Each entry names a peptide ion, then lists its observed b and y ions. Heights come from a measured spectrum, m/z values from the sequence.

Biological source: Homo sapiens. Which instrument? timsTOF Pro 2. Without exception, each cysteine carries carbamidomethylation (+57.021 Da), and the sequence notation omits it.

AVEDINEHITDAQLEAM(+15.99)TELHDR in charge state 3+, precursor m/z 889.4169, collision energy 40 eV
1. [290.15,33] <y2>
2. [385.69,64] <y6^2>
3. [415.18,23] <b4>
4. [427.20,98] <y3>
5. [459.21,61] <y7^2>
6. [494.73,51] <y8^2>
7. [511.25,24] <b9^2>
8. [528.27,29] <b5>
9. [540.29,28] <y4>
10. [559.25,100] <y9^2>
11. [615.79,67] <y10^2>
12. [619.29,64] <b11^2>
13. [654.81,32] <b12^2>
14. [669.33,42] <y5>
15. [679.82,52] <y11^2>
16. [718.84,44] <b13^2>
17. [770.38,36] <y6>
18. [771.35,47] <b7>
19. [775.38,23] <b14^2>
20. [823.38,59] <y14^2>
21. [839.90,12] <b15^2>
22. [879.92,40] <y15^2>
23. [917.41,11] <y7>
24. [948.45,37] <y16^2>
25. [948.94,28] <b17^2>
26. [988.45,12] <y8>
27. [1069.99,50] <y18^2>
28. [1117.49,48] <y9>
29. [1126.53,27] <y19^2>

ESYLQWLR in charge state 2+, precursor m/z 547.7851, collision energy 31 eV
1. [217.08,9] <b2>
2. [288.20,20] <y2>
3. [380.15,17] <b3>
4. [474.28,100] <y3>
5. [493.23,13] <b4>
6. [602.34,88] <y4>
7. [715.42,54] <y5>
8. [878.49,22] <y6>
9. [920.45,3] <b7>
10. [965.52,8] <y7>

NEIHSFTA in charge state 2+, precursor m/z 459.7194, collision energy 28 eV
1. [244.09,95] <b2>
2. [357.18,56] <b3>
3. [494.24,100] <b4>
4. [562.26,68] <y5>
5. [581.27,65] <b5>
6. [675.35,81] <y6>
7. [728.34,27] <b6>
8. [804.39,12] <y7>
9. [829.38,51] <b7>

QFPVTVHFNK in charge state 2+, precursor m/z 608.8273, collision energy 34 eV
1. [261.16,57] <y2>
2. [276.13,13] <b2>
3. [373.19,22] <b3>
4. [408.22,56] <y3>
5. [472.26,17] <b4>
6. [545.28,100] <y4>
7. [644.35,15] <y5>
8. [672.37,23] <b6>
9. [745.40,22] <y6>
10. [809.43,13] <b7>
11. [844.47,24] <y7>
12. [941.52,74] <y8>
13. [956.50,22] <b8>

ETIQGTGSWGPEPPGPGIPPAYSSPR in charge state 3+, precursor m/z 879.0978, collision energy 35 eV
1. [231.10,18] <b2>
2. [272.17,13] <y2>
3. [344.18,35] <b3>
4. [389.20,12] <y7^2>
5. [437.72,88] <y8^2>
6. [446.24,6] <y4>
7. [472.24,28] <b4>
8. [529.26,41] <b5>
9. [571.30,44] <y11^2>
10. [609.30,6] <y5>
11. [630.31,22] <b6>
12. [648.34,28] <y13^2>
13. [680.34,12] <y6>
14. [687.33,24] <b7>
15. [696.87,100] <y14^2>
16. [761.39,37] <y15^2>
17. [774.36,22] <b8>
18. [777.39,21] <y7>
19. [809.91,26] <y16^2>
20. [838.43,27] <y17^2>
21. [874.44,41] <y8>
22. [931.47,35] <y18^2>
23. [960.44,6] <b9>
24. [1003.49,6] <y20^2>
25. [1017.46,13] <b10>
26. [1082.53,32] <y22^2>
27. [1141.60,13] <y11>
28. [1198.62,19] <y12>
29. [1243.56,18] <b12>
30. [1295.67,7] <y13>

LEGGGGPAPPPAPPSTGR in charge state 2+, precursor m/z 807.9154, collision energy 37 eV
1. [232.14,47] <y2>
2. [243.13,24] <b2>
3. [333.19,47] <y3>
4. [357.18,32] <b4>
5. [420.22,32] <y4>
6. [471.22,49] <b6>
7. [517.27,10] <y5>
8. [568.27,62] <b7>
9. [614.33,85] <y6>
10. [639.31,100] <b8>
11. [685.36,11] <y7>
12. [736.36,30] <b9>
13. [782.42,47] <y8>
14. [833.42,11] <b10>
15. [879.47,50] <y9>
16. [976.52,71] <y10>
17. [1001.51,33] <b12>
18. [1144.61,19] <y12>

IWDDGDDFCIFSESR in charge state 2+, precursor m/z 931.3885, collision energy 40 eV
1. [262.15,27] <y2>
2. [300.17,49] <b2>
3. [391.19,70] <y3>
4. [415.20,11] <b3>
5. [478.23,52] <y4>
6. [530.22,46] <b4>
7. [625.29,100] <y5>
8. [702.27,49] <b6>
9. [738.38,27] <y6>
10. [817.30,26] <b7>
11. [898.41,52] <y7>
12. [1045.48,12] <y8>
13. [1160.50,36] <y9>
14. [1237.48,11] <b10>

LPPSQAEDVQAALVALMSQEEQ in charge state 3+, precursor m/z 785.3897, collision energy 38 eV
1. [211.14,22] <b2>
2. [276.12,69] <y2>
3. [395.23,28] <b4>
4. [405.16,44] <y3>
5. [523.29,23] <b5>
6. [533.22,69] <y4>
7. [594.32,22] <b6>
8. [620.25,67] <y5>
9. [723.37,82] <b7>
10. [751.29,28] <y6>
11. [838.39,12] <b8>
12. [864.38,61] <y7>
13. [935.41,38] <y8>
14. [937.46,100] <b9>
15. [1034.48,47] <y9>
16. [1065.52,12] <b10>
17. [1136.56,11] <b11>
18. [1207.60,37] <b12>
19. [1320.68,28] <b13>

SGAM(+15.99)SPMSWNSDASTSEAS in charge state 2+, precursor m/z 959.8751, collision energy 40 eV
1. [216.10,33] <b3>
2. [306.13,100] <y3>
3. [363.13,35] <b4>
4. [393.16,62] <y4>
5. [450.17,64] <b5>
6. [494.21,31] <y5>
7. [547.22,43] <b6>
8. [581.24,74] <y6>
9. [678.26,60] <b7>
10. [765.29,72] <b8>
11. [767.31,49] <y8>
12. [854.34,76] <y9>
13. [951.37,76] <b9>
14. [968.38,88] <y10>
15. [1065.41,62] <b10>

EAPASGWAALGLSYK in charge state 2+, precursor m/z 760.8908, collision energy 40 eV
1. [298.14,90] <b3>
2. [310.18,71] <y2>
3. [369.18,60] <b4>
4. [397.21,93] <y3>
5. [510.29,47] <y4>
6. [513.23,96] <b6>
7. [567.31,54] <y5>
8. [680.40,100] <y6>
9. [699.31,35] <b7>
10. [751.43,34] <y7>
11. [770.35,35] <b8>
12. [822.47,35] <y8>
13. [841.38,34] <b9>
14. [1008.55,15] <y9>
15. [1065.57,65] <y10>
16. [1152.60,51] <y11>
17. [1223.64,15] <y12>

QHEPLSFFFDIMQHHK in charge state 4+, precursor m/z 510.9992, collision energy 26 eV
1. [266.12,23] <b2>
2. [284.17,59] <y2>
3. [303.16,62] <b5^2>
4. [340.67,52] <y5^2>
5. [395.17,67] <b3>
6. [397.21,42] <y6^2>
7. [421.23,23] <y3>
8. [454.72,60] <y7^2>
9. [492.22,60] <b4>
10. [528.26,77] <y8^2>
11. [549.29,23] <y4>
12. [601.79,100] <y9^2>
13. [605.30,11] <b5>
14. [680.33,24] <y5>
15. [681.33,27] <b11^2>
16. [692.34,61] <b6>
17. [718.84,31] <y11^2>
18. [793.41,23] <y6>
19. [908.44,55] <y7>
20. [1055.51,16] <y8>

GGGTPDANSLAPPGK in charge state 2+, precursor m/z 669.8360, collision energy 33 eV
1. [273.12,46] <b4>
2. [301.19,48] <y3>
3. [370.17,37] <b5>
4. [398.24,100] <y4>
5. [469.28,77] <y5>
6. [485.20,33] <b6>
7. [556.24,39] <b7>
8. [582.36,17] <y6>
9. [669.39,30] <y7>
10. [670.28,10] <b8>
11. [757.31,8] <b9>
12. [783.44,30] <y8>
13. [854.47,33] <y9>
14. [870.40,8] <b10>
15. [941.43,28] <b11>
16. [969.50,15] <y10>
17. [1066.55,39] <y11>